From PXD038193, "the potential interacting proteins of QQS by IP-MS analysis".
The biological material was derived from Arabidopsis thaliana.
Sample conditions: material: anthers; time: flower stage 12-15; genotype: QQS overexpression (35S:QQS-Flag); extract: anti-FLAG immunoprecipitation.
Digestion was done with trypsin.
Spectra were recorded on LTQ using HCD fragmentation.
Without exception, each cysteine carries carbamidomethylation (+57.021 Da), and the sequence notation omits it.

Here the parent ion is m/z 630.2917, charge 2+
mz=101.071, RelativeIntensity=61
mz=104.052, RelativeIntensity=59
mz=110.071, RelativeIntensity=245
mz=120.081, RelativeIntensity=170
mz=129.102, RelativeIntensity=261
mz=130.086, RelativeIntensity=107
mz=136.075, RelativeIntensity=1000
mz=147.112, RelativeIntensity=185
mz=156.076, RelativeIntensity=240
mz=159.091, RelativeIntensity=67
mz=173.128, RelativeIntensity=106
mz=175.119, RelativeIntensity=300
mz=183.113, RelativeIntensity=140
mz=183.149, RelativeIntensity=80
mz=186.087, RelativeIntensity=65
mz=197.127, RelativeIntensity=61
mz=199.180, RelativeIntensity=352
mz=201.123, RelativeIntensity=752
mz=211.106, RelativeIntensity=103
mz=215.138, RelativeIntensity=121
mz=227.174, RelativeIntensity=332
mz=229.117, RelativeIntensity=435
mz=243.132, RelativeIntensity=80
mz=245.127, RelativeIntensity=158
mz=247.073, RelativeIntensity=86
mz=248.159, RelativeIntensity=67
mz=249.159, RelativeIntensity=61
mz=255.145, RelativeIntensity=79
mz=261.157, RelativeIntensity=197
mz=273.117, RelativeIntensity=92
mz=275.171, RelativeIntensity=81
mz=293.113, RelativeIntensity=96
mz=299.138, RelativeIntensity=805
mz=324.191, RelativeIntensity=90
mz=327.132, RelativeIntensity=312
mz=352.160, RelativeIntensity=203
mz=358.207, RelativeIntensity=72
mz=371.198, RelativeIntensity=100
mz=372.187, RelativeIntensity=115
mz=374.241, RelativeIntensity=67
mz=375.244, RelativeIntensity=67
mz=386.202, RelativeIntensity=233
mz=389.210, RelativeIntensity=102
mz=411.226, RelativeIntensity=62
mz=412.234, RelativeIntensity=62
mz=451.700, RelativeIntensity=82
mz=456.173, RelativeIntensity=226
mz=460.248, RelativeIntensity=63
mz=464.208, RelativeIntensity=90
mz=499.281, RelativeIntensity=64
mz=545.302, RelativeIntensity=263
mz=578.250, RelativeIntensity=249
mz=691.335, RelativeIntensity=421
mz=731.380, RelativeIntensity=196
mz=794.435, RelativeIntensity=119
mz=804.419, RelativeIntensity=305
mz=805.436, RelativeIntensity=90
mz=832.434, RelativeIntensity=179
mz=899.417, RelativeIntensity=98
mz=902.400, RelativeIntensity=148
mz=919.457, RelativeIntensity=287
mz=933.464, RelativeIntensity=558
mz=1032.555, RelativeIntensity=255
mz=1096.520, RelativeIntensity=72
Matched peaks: 175.12 [y1 +R], 464.21 [y4 +SSD], 578.25 [y5 +N], 691.34 [y6 +L], 804.42 [y7 +I], 933.46 [y8 +E], 1096.52 [y9 +Y], 327.13 [b2 +YY], 456.17 [b3 +E], 273.12 [y2-17], 299.14 [a2], 136.08 [Y immonium]
Likeliest peptide: YYEILNSSDR (90%)
Modifications: none
Molecular formula: C55H82N14O20
Share of listed intensity explained: 36%
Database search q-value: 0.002
Protein match: 14-3-3-like protein GF14 upsilon (GRF5, P42645)
Taxon: Arabidopsis thaliana
Precursor neutral mass: 1258.569 Da
Order not shown by the fragments: S7-D9